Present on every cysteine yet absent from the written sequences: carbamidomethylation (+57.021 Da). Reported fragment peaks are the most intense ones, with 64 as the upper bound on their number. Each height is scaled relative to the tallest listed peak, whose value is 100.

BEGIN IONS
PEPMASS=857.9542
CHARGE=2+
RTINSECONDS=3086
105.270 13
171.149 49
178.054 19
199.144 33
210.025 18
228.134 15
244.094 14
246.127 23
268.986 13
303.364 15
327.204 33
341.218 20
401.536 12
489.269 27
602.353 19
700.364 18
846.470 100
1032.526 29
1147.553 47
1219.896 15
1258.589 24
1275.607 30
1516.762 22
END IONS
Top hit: VVAGIQDGEPFLGAVDK [near certain, 99%]
Chemical formula: C77H123N19O25; Monoisotopic mass: 1713.8938 Da; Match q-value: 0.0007; Measured neutral mass: 1713.894 Da; Specificity: one end was not made by the enzyme; Order not shown by the fragments: A3-G4, G8-E9, P10-F11, G13-K17
Annotation:
m/z 489.27: y5
m/z 602.35: y6
m/z 846.47: y8
m/z 1032.53: y10
m/z 1147.55: y11
m/z 1275.61: y12
m/z 1516.76: y15
m/z 199.14: b2
m/z 327.20: b4
m/z 1258.59: y12-NH3
m/z 171.15: a2
m/z 228.13: internal VAG
m/z 244.09: internal QD
m/z 341.22: internal VAGI

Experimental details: enzyme=trypsin. Mass spectrometer: Q Exactive. Fragmentation method: HCD.